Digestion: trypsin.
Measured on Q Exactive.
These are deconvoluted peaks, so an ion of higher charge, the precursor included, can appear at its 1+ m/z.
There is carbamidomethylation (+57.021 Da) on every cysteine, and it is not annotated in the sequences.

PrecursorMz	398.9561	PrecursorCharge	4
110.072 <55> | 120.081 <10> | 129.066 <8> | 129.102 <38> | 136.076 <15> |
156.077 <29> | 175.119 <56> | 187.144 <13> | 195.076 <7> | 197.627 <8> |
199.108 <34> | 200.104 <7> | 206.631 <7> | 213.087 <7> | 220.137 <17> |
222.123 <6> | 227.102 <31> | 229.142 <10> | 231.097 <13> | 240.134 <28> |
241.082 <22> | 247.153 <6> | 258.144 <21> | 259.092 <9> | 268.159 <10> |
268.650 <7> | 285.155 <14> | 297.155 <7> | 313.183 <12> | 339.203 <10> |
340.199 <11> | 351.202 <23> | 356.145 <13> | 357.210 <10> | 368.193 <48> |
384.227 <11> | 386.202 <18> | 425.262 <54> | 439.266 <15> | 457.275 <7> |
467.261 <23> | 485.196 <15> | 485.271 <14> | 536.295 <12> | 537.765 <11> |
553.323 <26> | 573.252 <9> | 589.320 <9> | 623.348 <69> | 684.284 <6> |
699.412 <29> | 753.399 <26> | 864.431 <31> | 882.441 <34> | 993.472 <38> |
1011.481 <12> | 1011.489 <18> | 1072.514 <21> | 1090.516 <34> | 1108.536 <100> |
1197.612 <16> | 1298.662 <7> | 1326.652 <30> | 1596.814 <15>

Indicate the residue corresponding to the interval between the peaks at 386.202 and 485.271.
Subtraction gives 99.069, which matches the residue mass of valine (V) (99.068).

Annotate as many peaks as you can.
- 110.072: imm H
- 129.066: int(GA)
- 175.119: y1
- 199.108: int(PE-CO)
- 200.104: int(AQ)
- 227.102: int(PE)
- 231.097: int(EE-CO)
- 240.134: b2-H2O
- 241.082: int(EE-H2O)
- 258.144: b2
- 259.092: int(EE)
- 268.650: y4-NH3++
- 297.155: b3-H2O
- 356.145: int(PEE)
- 368.193: b4-H2O
- 386.202: b4
- 425.262: y3
- 457.275: a5
- 467.261: b5-H2O
- 485.271: b5
- 536.295: y4-NH3
- 553.323: y4
- 684.284: int(PEEEAQ)
- 753.399: y6
- 864.431: y7-H2O
- 882.441: y7
- 993.472: y8-H2O
- 1011.489: y8
- 1090.516: y9-H2O
- 1108.536: y9

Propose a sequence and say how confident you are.
EKGAVPEEEAQIHR (99%)